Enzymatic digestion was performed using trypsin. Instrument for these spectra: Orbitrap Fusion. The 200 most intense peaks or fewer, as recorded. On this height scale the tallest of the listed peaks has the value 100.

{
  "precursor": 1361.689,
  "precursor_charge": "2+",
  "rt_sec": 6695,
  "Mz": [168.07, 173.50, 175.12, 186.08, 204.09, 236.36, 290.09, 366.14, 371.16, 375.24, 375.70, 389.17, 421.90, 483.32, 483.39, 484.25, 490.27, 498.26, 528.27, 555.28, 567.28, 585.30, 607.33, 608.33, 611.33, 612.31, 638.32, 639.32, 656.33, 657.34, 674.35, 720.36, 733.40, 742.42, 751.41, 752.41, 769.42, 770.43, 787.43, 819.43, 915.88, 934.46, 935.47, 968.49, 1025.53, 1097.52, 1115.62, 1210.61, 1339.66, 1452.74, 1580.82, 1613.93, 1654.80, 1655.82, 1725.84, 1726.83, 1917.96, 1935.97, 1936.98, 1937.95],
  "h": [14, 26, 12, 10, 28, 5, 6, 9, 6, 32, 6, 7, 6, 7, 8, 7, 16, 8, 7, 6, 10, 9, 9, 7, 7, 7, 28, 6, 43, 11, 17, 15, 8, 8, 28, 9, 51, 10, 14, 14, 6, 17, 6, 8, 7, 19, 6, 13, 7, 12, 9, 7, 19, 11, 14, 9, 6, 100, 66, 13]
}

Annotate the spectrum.
175.12: y1 +R, 375.24: y3 +SL, 490.27: y4 +N(deam), 720.36: y6 +TE, 819.43: y7 +V, 934.46: y8 +D, 1097.52: y9 +Y, 1210.61: y10 +L, 1339.66: y11 +E, 1452.74: y12 +L, 1654.80: y14 +SD, 1725.84: y15 +A, 1935.97: y17 +PI, 968.49: y17++, 389.17: b4, 674.35: b7 +TLA, 787.43: b8 +L, 1917.96: y17-H2O, 371.16: b4-H2O, 585.30: b6-H2O, 656.33: b7-H2O, 769.42: b8-H2O, 657.34: b7-H2O iso1, 770.43: b8-H2O iso1, 935.47: y8 iso1, 1655.82: y14 iso1, 1726.83: y15 iso1, 1936.98: y17 iso1

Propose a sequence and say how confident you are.
GTETTLALPIASDLELYDVTEN(deam)SLR [confident]

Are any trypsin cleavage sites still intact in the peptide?
Missed cleavages: none.

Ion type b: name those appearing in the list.
b4, b7 and b8.